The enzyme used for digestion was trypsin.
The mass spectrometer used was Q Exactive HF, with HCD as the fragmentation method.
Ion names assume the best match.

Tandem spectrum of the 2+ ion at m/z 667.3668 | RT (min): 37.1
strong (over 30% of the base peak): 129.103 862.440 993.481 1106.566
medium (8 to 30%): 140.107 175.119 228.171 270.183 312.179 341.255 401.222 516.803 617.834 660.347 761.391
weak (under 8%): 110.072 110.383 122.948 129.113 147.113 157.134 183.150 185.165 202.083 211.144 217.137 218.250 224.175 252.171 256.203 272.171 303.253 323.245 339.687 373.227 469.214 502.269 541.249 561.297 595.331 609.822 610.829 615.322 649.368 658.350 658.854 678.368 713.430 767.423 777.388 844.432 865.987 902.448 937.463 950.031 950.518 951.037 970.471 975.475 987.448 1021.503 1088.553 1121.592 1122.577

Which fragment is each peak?
1106.566 = y10, 993.481 = y9, 862.440 = y8, 228.171 = b2, 761.391 = y7, 617.834 = y11 2+, 341.255 = b3, 175.119 = y1, 660.347 = y6, 323.245 = b3-H2O, 658.854 = precursor-NH3 2+, 373.227 = int(KLM), 1088.553 = y10-H2O, 844.432 = y8-H2O, 211.144 = b2-NH3, 129.113 = immonium R, 975.475 = y9-H2O

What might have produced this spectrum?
{"VKLMTTGNNTVR": 0.99}

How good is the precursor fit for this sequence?
Taking 667.3665 as the calculated m/z, the error equals +0.5 ppm.

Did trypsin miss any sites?
Number missed: 1, directly after K2.

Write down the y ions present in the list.
y1, y6, y7, y8, y9, y10 and y11.

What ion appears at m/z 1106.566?
What appears at m/z 1106.566 is y10, namely the last 10 residues (LMTTGNNTVR), charge 1+.